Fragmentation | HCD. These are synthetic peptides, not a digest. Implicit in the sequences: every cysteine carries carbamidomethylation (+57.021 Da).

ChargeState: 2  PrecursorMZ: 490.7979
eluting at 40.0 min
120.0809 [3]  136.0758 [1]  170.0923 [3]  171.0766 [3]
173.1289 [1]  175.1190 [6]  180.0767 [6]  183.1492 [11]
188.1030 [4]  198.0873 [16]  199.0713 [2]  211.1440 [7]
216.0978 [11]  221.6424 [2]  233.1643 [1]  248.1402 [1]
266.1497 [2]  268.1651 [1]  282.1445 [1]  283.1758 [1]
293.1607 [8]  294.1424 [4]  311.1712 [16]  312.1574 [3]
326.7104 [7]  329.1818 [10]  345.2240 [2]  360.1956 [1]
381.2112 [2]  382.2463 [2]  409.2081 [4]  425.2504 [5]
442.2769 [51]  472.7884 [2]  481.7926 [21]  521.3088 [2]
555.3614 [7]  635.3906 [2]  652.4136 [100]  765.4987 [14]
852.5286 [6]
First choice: QSLPLPGLR
Confidence: 0.99
Lower-ranked matches: none close
Chemical formula: C44H77N13O12
Mass error: -0.2 ppm
Share of listed intensity explained: 88%
Precursor neutral mass: 979.581 Da
Stretches of unproven order: G7-L8
Annotation:
y1	175.1190
internal-LP-CO	183.1492
a2	188.1030
b2-H2O	198.0873
b2-NH3	199.0713
internal-LP	211.1440
b2	216.0978
y4²⁺	221.6424
internal-LPG	268.1651
b3-H2O	311.1712
b3-NH3	312.1574
y6²⁺	326.7104
b3	329.1818
y3	345.2240
b4-NH3	409.2081
y4-NH3	425.2504
y4	442.2769
prec-H2O²⁺	481.7926
b5-H2O	521.3088
y5	555.3614
y6-NH3	635.3906
y6	652.4136
y7	765.4987
y8	852.5286